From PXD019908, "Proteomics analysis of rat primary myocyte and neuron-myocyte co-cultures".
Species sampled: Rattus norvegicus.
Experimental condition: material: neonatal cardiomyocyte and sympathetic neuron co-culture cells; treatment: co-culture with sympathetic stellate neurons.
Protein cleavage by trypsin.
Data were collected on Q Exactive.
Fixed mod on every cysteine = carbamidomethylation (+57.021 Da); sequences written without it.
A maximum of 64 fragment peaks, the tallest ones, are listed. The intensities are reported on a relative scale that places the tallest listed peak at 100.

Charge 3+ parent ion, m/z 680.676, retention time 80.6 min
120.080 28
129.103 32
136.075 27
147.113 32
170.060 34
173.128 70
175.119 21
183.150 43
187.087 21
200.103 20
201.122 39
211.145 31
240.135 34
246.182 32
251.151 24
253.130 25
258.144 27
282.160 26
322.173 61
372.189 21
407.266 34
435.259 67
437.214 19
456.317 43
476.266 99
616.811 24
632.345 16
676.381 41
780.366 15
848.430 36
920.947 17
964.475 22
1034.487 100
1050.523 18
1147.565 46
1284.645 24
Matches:
- LSGAQADLHIGEGDSIPFGR, 90%
Calculated monoisotopic mass: 2039.0072 Da
Intensity explained: 55%
Cleavages seen: 9 of 19
Protein: Persulfide dioxygenase ETHE1, mitochondrial (Ethe1, A6J903)
Precursor neutral mass: 2039.006 Da
Assigned peaks: 120.080 = imm(F), 173.128 = a2, 175.119 = y1, 183.150 = internal IP-CO, 200.103 = internal AQ, 201.122 = b2, 211.145 = internal IP, 240.135 = b3-H2O, 251.151 = internal LH, 258.144 = b3, 437.214 = internal ADLH, 476.266 = y4, 676.381 = y6, 848.430 = y8, 1034.487 = y10, 1147.565 = y11, 1284.645 = y12